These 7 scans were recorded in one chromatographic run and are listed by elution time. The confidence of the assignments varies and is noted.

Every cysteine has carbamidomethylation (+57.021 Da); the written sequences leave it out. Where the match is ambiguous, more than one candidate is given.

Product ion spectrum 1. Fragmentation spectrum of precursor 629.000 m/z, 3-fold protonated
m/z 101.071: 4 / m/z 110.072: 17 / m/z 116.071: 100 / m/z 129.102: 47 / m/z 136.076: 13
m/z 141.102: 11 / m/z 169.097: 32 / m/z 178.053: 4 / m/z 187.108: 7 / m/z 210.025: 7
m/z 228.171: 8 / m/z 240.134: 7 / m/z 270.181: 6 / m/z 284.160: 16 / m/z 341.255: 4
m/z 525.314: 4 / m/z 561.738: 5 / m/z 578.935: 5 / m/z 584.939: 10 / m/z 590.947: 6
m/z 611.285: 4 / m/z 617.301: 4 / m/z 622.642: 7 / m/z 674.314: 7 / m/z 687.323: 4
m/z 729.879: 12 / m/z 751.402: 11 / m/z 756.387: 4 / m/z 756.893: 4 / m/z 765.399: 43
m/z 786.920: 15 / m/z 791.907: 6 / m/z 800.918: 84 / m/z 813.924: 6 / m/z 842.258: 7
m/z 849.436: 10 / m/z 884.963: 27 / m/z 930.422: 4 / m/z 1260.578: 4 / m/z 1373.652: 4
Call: VKLKSDTRSAEEGGAAPAP selected as M+1 [high, 90%]
Modified residues: none
Calculated mass: 1882.9749 Da
Share of listed intensity explained: 61%
Neutral mass: 1883.978 Da (M+1 peak)
Ion assignments:
| m/z | ion |
|---|---|
| 116.071 | y1 |
| 187.108 | y2 |
| 284.160 | y3 |
| 228.171 | b2 |
| 341.255 | b3 |
| 729.879 | b14^2 |
| 765.399 | b15^2 |
| 800.918 | b16^2 |
| 884.963 | b18^2 |
| 169.097 | y2-H2O |
| 270.181 | b5-NH3^2 |
| 756.893 | b15-NH3^2 |
| 791.907 | b16-H2O^2 |
| 240.134 | int. AAP |

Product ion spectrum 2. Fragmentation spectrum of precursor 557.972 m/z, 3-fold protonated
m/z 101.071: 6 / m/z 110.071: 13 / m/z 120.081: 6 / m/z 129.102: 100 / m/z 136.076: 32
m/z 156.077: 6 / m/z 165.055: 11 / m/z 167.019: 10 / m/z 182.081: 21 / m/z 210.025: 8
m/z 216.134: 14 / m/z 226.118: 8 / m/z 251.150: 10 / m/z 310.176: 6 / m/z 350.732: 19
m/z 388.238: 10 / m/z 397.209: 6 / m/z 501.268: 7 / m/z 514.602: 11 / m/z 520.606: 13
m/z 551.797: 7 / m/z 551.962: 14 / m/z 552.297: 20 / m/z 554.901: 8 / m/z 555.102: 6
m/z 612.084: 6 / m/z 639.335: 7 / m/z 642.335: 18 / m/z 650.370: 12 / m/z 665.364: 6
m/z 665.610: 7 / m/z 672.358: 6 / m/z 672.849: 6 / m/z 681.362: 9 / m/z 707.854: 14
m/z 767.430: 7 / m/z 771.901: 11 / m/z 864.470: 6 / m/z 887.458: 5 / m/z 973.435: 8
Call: KKMPQYQKELSKY selected as M+1 [very high, 99%]
Modified residues: none
Calculated mass: 1669.8862 Da
Share of listed intensity explained: 63%
Neutral mass: 1670.894 Da (M+1 peak)
Ion assignments:
| m/z | ion |
|---|---|
| 182.081 | y1 |
| 310.176 | y2 |
| 397.209 | y3 |
| 639.335 | y5 |
| 767.430 | y6 |
| 642.335 | y10^2 |
| 707.854 | y11^2 |
| 771.901 | y12^2 |
| 129.102 | b2^2 |
| 388.238 | b3 |
| 681.362 | b11^2 |
| 672.358 | b11-H2O^2 |
| 672.849 | b11-NH3^2 |
| 551.962 | parent-NH3^3 |
| 216.134 | int. SK |
| 226.118 | int. PQ |
| 101.071 | Q immonium |
| 136.076 | Y immonium |
| 552.297 | parent-NH3^3 iso1 |

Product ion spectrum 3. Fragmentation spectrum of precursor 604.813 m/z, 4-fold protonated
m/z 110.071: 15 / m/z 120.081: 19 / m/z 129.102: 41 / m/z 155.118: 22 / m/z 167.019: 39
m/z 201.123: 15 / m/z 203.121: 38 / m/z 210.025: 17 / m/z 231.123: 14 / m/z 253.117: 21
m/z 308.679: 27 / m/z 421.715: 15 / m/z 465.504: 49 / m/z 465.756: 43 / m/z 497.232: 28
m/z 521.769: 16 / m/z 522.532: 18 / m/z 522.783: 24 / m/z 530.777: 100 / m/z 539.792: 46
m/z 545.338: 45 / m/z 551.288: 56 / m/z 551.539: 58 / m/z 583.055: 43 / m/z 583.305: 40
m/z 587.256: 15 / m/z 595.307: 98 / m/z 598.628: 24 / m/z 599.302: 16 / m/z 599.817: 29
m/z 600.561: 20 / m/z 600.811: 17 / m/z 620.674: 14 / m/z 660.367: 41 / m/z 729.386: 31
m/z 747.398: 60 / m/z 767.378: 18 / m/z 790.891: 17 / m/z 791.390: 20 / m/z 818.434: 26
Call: VDDLDRRGPPPPPTASEPTRRS [low, 60%] or none of these [low, 40%]
Neutral mass: 2415.223 Da
Ion assignments:
| m/z | ion |
|---|---|
| 308.679 | y5^2 |
| 551.288 | y10^2 |
| 599.817 | y11^2 |
| 522.532 | y19^4 |
| 600.811 | b11-H2O^2 |
| 600.561 | parent-NH3^4 |
| 522.783 | y19^4 iso1 |

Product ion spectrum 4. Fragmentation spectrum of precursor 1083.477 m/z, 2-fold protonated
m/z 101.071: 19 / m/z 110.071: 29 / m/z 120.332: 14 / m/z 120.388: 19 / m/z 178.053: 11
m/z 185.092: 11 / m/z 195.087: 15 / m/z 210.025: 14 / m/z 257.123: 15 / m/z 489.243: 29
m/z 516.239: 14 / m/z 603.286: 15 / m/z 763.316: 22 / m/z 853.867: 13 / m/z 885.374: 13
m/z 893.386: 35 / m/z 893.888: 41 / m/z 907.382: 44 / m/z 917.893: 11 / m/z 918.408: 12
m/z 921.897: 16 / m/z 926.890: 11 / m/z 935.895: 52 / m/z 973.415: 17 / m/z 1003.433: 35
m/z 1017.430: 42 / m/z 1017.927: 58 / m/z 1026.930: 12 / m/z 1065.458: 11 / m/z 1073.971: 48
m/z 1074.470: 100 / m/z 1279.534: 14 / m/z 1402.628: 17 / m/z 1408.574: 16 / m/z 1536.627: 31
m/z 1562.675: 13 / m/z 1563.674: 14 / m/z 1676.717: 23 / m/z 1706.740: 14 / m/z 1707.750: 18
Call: TTQQGIQECREACGGHGYL selected as M+1 [very high, 99%]
Modified residues: only the fixed ones
Calculated mass: 2163.9426 Da
Share of listed intensity explained: 76%
Neutral mass: 2164.939 Da (M+1 peak)
Ion assignments:
| m/z | ion |
|---|---|
| 489.243 | y4 |
| 603.286 | y6 |
| 763.316 | y7 |
| 1279.534 | y11 |
| 1408.574 | y12 |
| 1536.627 | y13 |
| 1706.740 | y15 |
| 853.867 | y15^2 |
| 917.893 | y16^2 |
| 516.239 | b5 |
| 1402.628 | b12 |
| 1562.675 | b13 |
| 1676.717 | b15 |
| 907.382 | b16^2 |
| 935.895 | b17^2 |
| 1017.430 | b18^2 |
| 973.415 | y17-NH3^2 |
| 185.092 | b2-H2O |
| 926.890 | b17-H2O^2 |
| 1073.971 | parent-H2O^2 |
| 1074.470 | parent-NH3^2 |
| 195.087 | int. GH |
| 257.123 | int. QQ |
| 101.071 | Q immonium |
| 110.071 | H immonium |
| 1017.927 | b18^2 iso1 |
| 1563.674 | b13 iso1 |
| 1707.750 | y15 iso1 |

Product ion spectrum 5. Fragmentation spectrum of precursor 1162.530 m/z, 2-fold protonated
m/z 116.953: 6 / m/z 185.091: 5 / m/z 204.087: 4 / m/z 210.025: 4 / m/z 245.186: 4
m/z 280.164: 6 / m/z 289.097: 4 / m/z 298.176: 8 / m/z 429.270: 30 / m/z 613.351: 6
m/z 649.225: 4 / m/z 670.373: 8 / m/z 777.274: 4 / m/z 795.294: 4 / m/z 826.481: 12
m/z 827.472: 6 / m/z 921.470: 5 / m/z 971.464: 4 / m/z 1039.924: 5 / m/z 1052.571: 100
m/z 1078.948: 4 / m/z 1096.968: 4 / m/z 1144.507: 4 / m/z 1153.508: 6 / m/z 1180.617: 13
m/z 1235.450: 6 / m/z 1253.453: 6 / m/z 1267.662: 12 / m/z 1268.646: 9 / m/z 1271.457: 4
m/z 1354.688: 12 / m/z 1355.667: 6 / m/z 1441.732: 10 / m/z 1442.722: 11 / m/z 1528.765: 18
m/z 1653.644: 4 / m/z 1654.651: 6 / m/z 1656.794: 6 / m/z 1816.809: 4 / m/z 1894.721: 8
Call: TSSGSSCQSSSSQPERGPSPSLL selected as M+1 [very high, 99%]
Modified residues: only the fixed ones
Calculated mass: 2322.0394 Da
Share of listed intensity explained: 78%
Neutral mass: 2323.045 Da (M+1 peak)
Ion assignments:
| m/z | ion |
|---|---|
| 245.186 | y2 |
| 429.270 | y4 |
| 613.351 | y6 |
| 670.373 | y7 |
| 826.481 | y8 |
| 1052.571 | y10 |
| 1180.617 | y11 |
| 1267.662 | y12 |
| 1354.688 | y13 |
| 1441.732 | y14 |
| 1528.765 | y15 |
| 1656.794 | y16 |
| 795.294 | b8 |
| 1271.457 | b13 |
| 1653.644 | b16 |
| 1039.924 | b21^2 |
| 649.225 | b7-H2O |
| 777.274 | b8-H2O |
| 1253.453 | b13-H2O |
| 1153.508 | parent-NH3^2 |
| 185.091 | int. PS |
| 280.164 | int. PSL-H2O |
| 289.097 | int. CQ |
| 298.176 | int. PSL |
| 1654.651 | b16 iso1 |

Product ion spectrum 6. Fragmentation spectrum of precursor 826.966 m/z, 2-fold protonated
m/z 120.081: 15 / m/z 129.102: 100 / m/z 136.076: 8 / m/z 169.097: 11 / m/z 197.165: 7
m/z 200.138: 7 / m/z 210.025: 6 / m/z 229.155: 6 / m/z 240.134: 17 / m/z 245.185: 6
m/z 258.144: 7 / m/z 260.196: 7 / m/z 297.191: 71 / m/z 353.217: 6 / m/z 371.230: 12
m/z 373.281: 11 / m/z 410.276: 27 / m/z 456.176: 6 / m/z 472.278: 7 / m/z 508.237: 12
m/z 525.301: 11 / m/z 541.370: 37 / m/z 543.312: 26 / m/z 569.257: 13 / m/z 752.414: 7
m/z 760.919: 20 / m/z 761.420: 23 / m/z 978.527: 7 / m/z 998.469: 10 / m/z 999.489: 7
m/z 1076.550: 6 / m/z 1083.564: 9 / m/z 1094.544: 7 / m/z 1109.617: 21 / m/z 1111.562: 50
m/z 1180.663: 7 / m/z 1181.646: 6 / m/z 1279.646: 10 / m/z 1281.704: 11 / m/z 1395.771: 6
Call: KELTAPDENIPAKIL selected as M+1 [very high, 99%]
Modified residues: none
Calculated mass: 1650.9192 Da
Share of listed intensity explained: 70%
Neutral mass: 1651.917 Da (M+1 peak)
Ion assignments:
| m/z | ion |
|---|---|
| 245.185 | y2 |
| 373.281 | y3 |
| 541.370 | y5 |
| 1109.617 | y10 |
| 1180.663 | y11 |
| 1281.704 | y12 |
| 258.144 | b2 |
| 371.230 | b3 |
| 472.278 | b4 |
| 543.312 | b5 |
| 998.469 | b9 |
| 1111.562 | b10 |
| 1279.646 | b12 |
| 760.919 | b14^2 |
| 240.134 | b2-H2O |
| 353.217 | b3-H2O |
| 525.301 | b5-H2O |
| 1094.544 | b10-NH3 |
| 752.414 | b14-NH3^2 |
| 1083.564 | a10 |
| 169.097 | int. AP |
| 200.138 | int. AK |
| 297.191 | int. PAK |
| 410.276 | int. IPAK |
| 456.176 | int. PDEN |
| 569.257 | int. PDENI |
| 761.420 | b14^2 iso1 |

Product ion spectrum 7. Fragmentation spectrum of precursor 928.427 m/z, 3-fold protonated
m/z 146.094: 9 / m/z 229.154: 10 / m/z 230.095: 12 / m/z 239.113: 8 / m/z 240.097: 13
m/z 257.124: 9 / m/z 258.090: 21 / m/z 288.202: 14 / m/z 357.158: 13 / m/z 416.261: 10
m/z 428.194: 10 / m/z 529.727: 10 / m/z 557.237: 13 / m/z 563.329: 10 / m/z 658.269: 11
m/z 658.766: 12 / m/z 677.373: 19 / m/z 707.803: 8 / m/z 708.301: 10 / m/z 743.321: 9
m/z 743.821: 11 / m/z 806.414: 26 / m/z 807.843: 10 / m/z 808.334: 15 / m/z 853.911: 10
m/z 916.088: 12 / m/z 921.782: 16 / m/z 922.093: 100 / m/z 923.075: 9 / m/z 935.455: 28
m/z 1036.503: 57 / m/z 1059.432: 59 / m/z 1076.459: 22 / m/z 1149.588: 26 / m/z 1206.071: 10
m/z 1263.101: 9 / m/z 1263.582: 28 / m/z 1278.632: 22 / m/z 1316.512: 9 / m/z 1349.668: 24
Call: QQDSSSRTGEPCVAELTEENFQRL selected as M+2 [very high, 99%]
Modified residues: only the fixed ones
Calculated mass: 2780.2672 Da
Share of listed intensity explained: 85%
Neutral mass: 2782.259 Da (M+2 peak)
Ion assignments:
| m/z | ion |
|---|---|
| 288.202 | y2 |
| 416.261 | y3 |
| 563.329 | y4 |
| 677.373 | y5 |
| 806.414 | y6 |
| 935.455 | y7 |
| 1036.503 | y8 |
| 1149.588 | y9 |
| 1278.632 | y10 |
| 1349.668 | y11 |
| 257.124 | b2 |
| 1076.459 | b10 |
| 239.113 | b2-H2O |
| 240.097 | b2-NH3 |
| 1059.432 | b10-NH3 |
| 529.727 | b10-H2O^2 |
| 1316.512 | b12-NH3 |
| 658.269 | b12-H2O^2 |
| 658.766 | b12-NH3^2 |
| 707.803 | b13-H2O^2 |
| 708.301 | b13-NH3^2 |
| 743.321 | b14-H2O^2 |
| 743.821 | b14-NH3^2 |
| 807.843 | b15-H2O^2 |
| 808.334 | b15-NH3^2 |
| 922.093 | parent-NH3^3 |
| 230.095 | int. PC-CO |
| 258.090 | int. PC |
| 357.158 | int. PCV |
| 428.194 | int. PCVA |
| 557.237 | int. PCVAE |

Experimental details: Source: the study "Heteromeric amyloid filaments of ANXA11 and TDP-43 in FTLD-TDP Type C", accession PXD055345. The biological material was derived from Homo sapiens. The sample: material: prefrontal cortex, sarkosyl-insoluble filament extract; clinical group: FTLD-TDP type C; extract: sarkosyl-insoluble, chymotrypsin digest; fraction: 2. For digestion, chymotrypsin was used. Tandem mass spectra were obtained on Q Exactive Plus by means of HCD fragmentation.